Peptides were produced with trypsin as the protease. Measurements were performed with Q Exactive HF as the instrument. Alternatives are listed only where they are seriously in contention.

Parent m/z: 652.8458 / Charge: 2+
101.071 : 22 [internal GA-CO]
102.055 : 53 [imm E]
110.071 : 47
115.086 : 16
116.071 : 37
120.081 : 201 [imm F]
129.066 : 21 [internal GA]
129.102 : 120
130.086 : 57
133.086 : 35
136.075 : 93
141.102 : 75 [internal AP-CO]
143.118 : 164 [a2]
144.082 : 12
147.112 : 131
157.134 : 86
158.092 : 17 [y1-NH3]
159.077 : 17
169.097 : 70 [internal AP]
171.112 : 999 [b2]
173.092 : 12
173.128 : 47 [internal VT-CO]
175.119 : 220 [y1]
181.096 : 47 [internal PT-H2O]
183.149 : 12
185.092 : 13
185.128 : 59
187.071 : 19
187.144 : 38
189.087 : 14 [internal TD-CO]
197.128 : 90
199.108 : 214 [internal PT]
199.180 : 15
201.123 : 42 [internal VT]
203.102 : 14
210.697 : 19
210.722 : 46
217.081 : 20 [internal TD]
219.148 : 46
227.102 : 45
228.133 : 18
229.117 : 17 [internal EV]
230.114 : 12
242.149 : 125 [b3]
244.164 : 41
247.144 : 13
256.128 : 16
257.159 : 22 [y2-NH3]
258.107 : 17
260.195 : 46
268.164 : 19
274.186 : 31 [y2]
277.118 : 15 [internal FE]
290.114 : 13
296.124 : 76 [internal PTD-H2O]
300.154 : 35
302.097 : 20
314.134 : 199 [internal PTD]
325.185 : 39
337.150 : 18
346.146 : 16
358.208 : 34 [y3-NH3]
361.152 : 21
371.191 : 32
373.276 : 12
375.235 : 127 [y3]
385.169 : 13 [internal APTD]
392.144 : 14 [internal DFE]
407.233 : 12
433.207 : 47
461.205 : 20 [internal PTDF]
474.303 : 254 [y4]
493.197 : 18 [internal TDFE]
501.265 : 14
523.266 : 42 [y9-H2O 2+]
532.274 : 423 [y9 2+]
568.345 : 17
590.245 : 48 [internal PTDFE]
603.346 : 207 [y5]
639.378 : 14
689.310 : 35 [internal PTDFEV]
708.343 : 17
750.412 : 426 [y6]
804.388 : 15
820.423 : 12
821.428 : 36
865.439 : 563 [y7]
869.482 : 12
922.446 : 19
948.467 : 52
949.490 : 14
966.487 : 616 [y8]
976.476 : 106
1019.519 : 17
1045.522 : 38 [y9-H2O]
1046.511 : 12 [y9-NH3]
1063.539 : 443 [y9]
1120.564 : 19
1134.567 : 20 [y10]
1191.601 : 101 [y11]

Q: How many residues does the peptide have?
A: Residues: 12.

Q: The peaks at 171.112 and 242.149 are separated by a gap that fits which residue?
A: Delta = 71.037; match: alanine (A) (residue mass 71.037).

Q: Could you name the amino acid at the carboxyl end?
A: R = arginine.

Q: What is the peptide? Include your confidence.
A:
1) LGAPTDFEVTVR (0.99)
Another precursor seems to contribute: VAPEEHPTLLTEAPLNPK [z=3] - y1 147.112, y2 244.164, b3 268.164, y5 568.345, y6 639.378, y8 869.482